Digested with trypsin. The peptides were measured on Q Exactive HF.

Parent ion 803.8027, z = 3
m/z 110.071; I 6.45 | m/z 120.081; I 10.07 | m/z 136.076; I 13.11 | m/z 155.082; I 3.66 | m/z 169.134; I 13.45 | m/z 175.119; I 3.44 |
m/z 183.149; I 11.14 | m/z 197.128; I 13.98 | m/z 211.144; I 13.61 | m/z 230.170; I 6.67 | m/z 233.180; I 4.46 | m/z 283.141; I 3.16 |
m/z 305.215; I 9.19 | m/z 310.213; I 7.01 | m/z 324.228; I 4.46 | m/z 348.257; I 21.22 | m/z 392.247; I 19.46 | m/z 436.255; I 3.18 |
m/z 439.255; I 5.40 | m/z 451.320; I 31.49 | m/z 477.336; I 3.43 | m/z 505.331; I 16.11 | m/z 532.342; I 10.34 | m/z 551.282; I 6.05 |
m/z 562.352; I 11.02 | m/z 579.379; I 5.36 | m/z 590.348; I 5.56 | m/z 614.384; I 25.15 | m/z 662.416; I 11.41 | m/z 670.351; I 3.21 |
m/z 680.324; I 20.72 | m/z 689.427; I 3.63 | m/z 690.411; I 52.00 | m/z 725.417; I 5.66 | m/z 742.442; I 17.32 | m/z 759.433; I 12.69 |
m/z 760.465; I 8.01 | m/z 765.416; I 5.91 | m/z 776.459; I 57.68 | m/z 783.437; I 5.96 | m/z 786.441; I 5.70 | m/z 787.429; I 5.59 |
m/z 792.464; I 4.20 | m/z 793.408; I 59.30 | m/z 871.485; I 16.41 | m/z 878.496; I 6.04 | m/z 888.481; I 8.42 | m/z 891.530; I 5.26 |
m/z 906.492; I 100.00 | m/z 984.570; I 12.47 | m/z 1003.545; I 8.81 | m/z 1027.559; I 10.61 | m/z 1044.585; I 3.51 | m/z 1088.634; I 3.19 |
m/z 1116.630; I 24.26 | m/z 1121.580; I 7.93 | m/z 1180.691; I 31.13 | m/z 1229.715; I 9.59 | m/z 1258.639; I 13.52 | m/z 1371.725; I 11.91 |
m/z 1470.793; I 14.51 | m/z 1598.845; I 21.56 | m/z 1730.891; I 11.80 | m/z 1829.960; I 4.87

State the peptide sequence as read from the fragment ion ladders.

The precursor m/z of 803.8027 at charge 3+ translates to a neutral mass of 2408.386 Da.

Start at 19.018 (water plus a proton) and follow the y series from the C-terminus:
y1 451.320: +432.302 = K(+304.21)
y2 614.384: +163.064 = Y
y3 742.442: +128.058 = Q
y4 871.485: +129.043 = E
y5 984.570: +113.085 = L/I
y7 1180.691: +196.121 = tentatively P + V, order unknown
Taking the last y ion from MH+ leaves 1228.70 = an unassigned stretch

b ladder from the N-terminus, baseline proton = 1.007:
b1 436.255: +435.248 = M with the terminal +304.21
b2 551.282: +115.027 = D
b3 680.324: +129.042 = E
b4 793.408: +113.084 = L/I
b5 906.492: +113.084 = L/I
b6 1003.545: +97.053 = P
b7 1116.630: +113.085 = L/I
b8 1229.715: +113.085 = L/I

Combined: [+304.2071]-MDELLPLL(196.121 Da)LEQYK[+304.2071]. These steps give only the mass of each gap. Leu and Ile weigh the same, so both are written L.

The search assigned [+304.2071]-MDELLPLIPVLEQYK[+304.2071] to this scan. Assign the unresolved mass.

PV accounts for the 196.121 gap (calc. 196.121).
Total: 2408.389 Da calculated, 2408.386 Da from the precursor.

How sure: 0.99
Labelled peaks:
- 136.076: imm(Y)
- 169.134: internal PV-CO
- 183.149: internal LP-CO
- 197.128: internal PV
- 211.144: internal LP
- 305.215: intact tag
- 310.213: internal IPV
- 324.228: internal LLP
- 436.255: b1
- 439.255: internal PVLE
- 451.320: y1
- 551.282: b2
- 614.384: y2
- 680.324: b3
- 725.417: y3-NH3
- 742.442: y3
- 765.416: a4
- 793.408: b4
- 871.485: y4
- 878.496: a5
- 888.481: b5-H2O
- 906.492: b5
- 984.570: y5
- 1003.545: b6
- 1088.634: a7
- 1116.630: b7
- 1180.691: y7
- 1229.715: b8